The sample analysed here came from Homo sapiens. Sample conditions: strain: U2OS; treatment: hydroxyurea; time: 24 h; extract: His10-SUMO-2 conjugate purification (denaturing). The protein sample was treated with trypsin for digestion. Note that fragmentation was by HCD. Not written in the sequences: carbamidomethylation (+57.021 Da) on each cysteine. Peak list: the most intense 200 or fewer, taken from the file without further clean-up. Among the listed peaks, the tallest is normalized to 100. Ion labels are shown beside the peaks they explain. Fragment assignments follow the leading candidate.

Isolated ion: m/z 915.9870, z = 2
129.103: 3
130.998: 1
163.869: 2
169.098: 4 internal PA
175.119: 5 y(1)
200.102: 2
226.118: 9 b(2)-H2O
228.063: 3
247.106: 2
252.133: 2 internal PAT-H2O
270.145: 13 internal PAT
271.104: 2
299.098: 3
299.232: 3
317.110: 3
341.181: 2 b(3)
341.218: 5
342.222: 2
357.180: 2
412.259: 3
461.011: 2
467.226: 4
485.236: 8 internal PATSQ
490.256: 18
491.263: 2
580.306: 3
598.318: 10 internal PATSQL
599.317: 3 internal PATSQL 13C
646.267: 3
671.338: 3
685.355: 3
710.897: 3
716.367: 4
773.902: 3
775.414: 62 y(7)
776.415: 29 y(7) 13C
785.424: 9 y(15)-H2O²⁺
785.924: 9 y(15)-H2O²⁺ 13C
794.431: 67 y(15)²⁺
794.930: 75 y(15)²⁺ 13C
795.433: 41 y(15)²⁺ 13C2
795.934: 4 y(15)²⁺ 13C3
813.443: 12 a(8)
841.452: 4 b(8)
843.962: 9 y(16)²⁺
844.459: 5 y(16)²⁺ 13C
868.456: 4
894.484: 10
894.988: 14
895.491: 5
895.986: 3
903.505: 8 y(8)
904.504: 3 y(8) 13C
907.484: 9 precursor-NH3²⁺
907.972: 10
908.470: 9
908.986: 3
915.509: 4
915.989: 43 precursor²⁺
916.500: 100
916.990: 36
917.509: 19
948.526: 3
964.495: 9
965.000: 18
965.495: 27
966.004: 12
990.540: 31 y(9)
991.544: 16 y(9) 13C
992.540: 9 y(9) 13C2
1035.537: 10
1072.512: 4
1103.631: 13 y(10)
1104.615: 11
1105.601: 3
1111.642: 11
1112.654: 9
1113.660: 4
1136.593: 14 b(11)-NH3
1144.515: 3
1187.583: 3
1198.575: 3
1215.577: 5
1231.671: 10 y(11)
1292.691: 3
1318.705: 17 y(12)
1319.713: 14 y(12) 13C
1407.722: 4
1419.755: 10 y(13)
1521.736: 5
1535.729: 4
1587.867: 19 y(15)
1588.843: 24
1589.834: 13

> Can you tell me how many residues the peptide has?
It contains 17 residues.

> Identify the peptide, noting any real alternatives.
[+43.0058]-TVPATSQLSKPGTTMLR
ID confidence: 0.90

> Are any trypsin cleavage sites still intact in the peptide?
Count: 0.

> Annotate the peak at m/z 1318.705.
m/z 1318.705 is assigned as y(12), that is, the last 12 residues (SQLSKPGTTMLR), charge 1+.

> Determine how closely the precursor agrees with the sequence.
Error -4.1 ppm vs. calculated m/z 915.9907.